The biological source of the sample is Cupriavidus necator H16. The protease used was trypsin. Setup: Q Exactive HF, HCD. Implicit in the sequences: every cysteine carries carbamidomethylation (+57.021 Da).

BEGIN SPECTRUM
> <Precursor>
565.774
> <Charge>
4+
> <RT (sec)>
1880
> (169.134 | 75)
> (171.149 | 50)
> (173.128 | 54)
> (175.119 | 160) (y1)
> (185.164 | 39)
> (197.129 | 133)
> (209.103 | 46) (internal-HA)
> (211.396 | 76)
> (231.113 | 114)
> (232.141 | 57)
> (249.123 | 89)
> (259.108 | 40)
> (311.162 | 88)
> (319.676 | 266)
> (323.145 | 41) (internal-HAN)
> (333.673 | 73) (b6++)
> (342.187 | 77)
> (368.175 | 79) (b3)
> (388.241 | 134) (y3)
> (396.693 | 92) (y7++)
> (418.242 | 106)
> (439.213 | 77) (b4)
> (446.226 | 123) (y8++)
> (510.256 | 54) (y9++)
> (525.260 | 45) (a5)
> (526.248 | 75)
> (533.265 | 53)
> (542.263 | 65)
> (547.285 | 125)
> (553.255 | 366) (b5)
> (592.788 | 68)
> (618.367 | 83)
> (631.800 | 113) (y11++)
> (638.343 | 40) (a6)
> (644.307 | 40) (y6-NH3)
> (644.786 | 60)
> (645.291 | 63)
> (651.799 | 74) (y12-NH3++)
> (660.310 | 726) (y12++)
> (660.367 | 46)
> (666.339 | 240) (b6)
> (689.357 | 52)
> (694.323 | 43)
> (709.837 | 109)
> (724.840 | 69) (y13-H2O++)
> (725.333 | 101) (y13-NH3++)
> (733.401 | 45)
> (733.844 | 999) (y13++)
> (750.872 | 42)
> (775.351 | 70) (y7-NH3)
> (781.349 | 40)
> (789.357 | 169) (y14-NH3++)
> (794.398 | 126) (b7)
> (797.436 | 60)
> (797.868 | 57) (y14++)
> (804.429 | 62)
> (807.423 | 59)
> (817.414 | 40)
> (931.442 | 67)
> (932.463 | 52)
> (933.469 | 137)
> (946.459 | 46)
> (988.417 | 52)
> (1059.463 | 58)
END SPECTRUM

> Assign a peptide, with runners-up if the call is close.
VMHANIQFGENQVMASDGRR - almost certain
Another precursor seems to contribute: EFSFTHEQAAESVGR, 3+, precursor 565.60. Ions: 232.14 (y2), 418.24 (y4), 547.29 (y5), 689.36 (y7), 817.41 (y8), 946.46 (y9)